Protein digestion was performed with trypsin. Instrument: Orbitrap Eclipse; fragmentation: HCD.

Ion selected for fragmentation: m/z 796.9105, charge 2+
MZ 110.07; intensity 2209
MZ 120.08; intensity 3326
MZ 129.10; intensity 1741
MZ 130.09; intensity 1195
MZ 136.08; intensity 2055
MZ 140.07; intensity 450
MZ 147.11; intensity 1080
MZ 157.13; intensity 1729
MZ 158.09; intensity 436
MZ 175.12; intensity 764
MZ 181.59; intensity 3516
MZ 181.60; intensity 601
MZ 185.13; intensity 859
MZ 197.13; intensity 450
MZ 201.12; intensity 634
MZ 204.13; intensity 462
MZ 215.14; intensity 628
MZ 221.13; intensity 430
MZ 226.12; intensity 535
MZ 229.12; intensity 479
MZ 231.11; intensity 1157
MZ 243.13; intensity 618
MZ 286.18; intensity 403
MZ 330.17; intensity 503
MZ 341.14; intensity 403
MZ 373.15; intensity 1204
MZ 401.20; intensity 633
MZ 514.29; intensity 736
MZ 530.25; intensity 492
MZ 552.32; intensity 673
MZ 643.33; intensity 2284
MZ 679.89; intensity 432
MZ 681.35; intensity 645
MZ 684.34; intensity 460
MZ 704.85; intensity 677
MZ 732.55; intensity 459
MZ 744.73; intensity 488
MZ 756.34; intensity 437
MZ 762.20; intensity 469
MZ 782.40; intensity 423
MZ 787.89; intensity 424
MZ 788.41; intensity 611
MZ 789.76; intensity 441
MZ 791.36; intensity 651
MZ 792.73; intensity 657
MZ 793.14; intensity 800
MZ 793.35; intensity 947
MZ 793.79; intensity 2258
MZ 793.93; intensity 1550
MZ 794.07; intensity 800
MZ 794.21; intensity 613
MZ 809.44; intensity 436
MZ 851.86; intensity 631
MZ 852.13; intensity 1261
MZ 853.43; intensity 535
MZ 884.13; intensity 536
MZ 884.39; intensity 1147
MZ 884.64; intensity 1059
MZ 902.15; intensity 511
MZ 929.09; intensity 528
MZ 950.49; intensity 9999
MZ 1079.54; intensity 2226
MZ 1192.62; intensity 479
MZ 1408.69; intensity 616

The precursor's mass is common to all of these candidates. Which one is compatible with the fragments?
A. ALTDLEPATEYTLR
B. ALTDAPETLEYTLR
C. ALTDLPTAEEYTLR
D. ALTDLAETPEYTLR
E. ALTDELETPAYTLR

A, peptide ALTDLEPATEYTLR.

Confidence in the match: confident, 99%
Peak annotations: imm Y 136.08, a2 157.13, y1-NH3 158.09, y1 175.12, b2 185.13, internal LT-H2O 197.13, internal DL-CO 201.12, internal LT 215.14, internal DL 229.12, internal LE 243.13, b3 286.18, internal LTD 330.17, b4 401.20, b5 514.29, y4 552.32, b6 643.33, y5 681.35, y12 2+ 704.85, y6 782.40, parent-NH3 2+ 788.41, y8 950.49, y9 1079.54, y10 1192.62, y12 1408.69